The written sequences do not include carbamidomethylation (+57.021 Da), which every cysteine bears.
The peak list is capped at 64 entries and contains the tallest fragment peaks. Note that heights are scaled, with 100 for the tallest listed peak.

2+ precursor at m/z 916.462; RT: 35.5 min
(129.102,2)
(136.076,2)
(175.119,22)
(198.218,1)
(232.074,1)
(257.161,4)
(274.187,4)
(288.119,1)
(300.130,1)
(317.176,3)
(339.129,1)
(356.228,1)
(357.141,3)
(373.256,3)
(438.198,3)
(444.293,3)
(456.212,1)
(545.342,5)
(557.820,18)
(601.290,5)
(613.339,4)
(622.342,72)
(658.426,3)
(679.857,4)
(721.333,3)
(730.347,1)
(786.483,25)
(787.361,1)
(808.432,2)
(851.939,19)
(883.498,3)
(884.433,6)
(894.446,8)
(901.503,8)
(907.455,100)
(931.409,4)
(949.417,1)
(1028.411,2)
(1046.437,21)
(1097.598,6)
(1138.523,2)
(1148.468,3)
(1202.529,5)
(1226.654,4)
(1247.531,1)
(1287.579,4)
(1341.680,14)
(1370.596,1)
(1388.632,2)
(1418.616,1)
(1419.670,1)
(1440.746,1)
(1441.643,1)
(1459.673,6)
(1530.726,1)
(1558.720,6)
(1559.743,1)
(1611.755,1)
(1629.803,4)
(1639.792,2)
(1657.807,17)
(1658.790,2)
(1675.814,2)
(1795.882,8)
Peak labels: 175.12 [y1+ +R]; 274.19 [y2+ +V]; 373.26 [y3+ +V]; 444.29 [y4+ +A]; 545.34 [y5+ +T]; 658.43 [y6+ +I]; 786.48 [y7+ +Q]; 901.50 [y8+ +D]; 557.82 [y10++ +GR]; 622.34 [y11++ +E]; 679.86 [y12++ +D]; 808.43 [y15++ +ASV]; 851.94 [y16++ +S]; 288.12 [b3+ +ESA]; 931.41 [b9+]; 1046.44 [b10+ +D]; 1287.58 [b12+ +QI]; 1388.63 [b13+ +T]; 1459.67 [b14+ +A]; 1558.72 [b15+ +V]; 1657.81 [b16+ +V]; 257.16 [y2-NH3+]; 356.23 [y3-NH3+]; 883.50 [y8-H2O+]; 1097.60 [y10-NH3+]; 1226.65 [y11-NH3+]; 613.34 [y11-H2O++]; 1341.68 [y12-NH3+]; 1440.75 [y13-NH3+]; 357.14 [b4-H2O+]; 456.21 [b5-H2O+]; 1441.64 [b14-H2O+]; 721.33 [b14-H2O++]; 1639.79 [b16-H2O+]; 1629.80 [a16+]; 907.46 [precursor-H2O++]
Top candidate: ESASVDEGRDQITAVVR, probability 99%
Mods: none | Molecular formula: C74H126N24O30 | Explained intensity: 86% | Backbone bonds with an ion: 14 of 16 | From protein: Uncharacterized protein (SMACR_08016, A0A8S8ZWG8) | Residues: 471-487 | Species: Sordaria macrospora

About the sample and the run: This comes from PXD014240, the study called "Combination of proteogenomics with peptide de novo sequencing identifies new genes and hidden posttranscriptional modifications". Organism of origin: Sordaria macrospora. For digestion, trypsin was used.